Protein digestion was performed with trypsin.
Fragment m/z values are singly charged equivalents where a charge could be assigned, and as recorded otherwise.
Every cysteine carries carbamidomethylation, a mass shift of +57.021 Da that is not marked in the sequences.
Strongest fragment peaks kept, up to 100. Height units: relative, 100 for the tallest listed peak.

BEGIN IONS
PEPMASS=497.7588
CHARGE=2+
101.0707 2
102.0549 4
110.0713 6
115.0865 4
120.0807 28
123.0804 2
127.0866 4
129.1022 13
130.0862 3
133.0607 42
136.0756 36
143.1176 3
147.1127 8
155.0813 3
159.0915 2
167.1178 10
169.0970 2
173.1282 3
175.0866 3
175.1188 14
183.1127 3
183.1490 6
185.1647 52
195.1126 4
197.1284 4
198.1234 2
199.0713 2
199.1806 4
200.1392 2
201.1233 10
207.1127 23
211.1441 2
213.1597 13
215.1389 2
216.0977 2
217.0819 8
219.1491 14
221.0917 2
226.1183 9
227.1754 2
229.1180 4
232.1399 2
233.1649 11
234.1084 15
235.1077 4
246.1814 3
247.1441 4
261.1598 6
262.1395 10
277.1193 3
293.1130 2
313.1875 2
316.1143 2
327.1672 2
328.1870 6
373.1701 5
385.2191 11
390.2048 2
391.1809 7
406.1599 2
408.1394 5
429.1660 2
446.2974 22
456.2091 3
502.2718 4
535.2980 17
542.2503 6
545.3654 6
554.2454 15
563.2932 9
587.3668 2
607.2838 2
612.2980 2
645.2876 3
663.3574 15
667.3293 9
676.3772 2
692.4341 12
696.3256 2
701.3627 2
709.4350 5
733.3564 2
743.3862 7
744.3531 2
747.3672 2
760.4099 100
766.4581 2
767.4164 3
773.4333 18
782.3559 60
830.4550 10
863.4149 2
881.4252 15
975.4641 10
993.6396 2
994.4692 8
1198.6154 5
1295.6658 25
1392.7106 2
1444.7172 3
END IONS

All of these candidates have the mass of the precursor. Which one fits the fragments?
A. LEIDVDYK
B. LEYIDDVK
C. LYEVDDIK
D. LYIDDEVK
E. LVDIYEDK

E
How many b and y ions does each candidate match? 2 for A, 3 for B, 2 for C, 3 for D and 9 for E.

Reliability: near certain, 99%
Assigned peaks:
y1 +K: 147.1127
y2 +D: 262.1395
y3 +E: 391.1809
y4 +Y: 554.2454
y5 +I: 667.3293
y6 +D: 782.3559
y7 +V: 881.4252
b2 +LV: 213.1597
b3 +D: 328.1870
y1-18: 129.1022
y1-17: 130.0862
y3-18: 373.1701
y7-18: 863.4149
a2: 185.1647
internal YED: 408.1394
imm(E): 102.0549
imm(Y): 136.0756